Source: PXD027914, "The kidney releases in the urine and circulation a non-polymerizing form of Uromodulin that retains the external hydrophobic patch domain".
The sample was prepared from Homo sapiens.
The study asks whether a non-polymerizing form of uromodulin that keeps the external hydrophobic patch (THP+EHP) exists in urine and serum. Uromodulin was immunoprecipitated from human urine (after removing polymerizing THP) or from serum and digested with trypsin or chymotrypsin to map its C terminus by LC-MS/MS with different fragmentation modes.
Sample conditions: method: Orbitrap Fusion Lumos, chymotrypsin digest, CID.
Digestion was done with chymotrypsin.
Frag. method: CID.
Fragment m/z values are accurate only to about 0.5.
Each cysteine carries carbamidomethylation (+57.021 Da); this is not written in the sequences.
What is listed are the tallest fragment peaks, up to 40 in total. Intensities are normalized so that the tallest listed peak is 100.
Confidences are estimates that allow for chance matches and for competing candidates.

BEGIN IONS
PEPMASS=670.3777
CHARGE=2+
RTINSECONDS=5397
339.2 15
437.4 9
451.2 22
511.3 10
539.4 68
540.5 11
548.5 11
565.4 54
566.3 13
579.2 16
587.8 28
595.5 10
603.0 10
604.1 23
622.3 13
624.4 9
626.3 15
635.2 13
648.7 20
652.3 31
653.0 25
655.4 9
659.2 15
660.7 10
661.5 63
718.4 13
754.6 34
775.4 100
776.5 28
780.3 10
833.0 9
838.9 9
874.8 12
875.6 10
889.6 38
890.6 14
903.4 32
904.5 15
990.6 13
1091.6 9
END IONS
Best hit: IIPLQGPGLTTTE (very high)
PTMs: none
Chemical formula: C60H102N14O20
Calculated monoisotopic mass: 1338.7395 Da
Cleavages seen: 6 of 12
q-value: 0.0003
Protein: Lysosomal alpha-glucosidase (GAA, P10253)
Organism: Homo sapiens
Precursor neutral mass: 1338.741 Da
Specificity: one end was not made by the enzyme
Residues whose order the peaks leave open: I1-L4, P7-L9, T12-E13
Matched peaks: 775.4 -> y8 | 661.5 -> precursor-H2O++ | 565.4 -> b5 | 889.6 -> b9 | 903.4 -> y9 | 451.2 -> y4 | 904.5 -> y9 13C | 890.6 -> b9 13C | 566.3 -> b5 13C | 718.4 -> y7 | 622.3 -> b6 | 990.6 -> b10 | 437.4 -> b4 | 1091.6 -> b11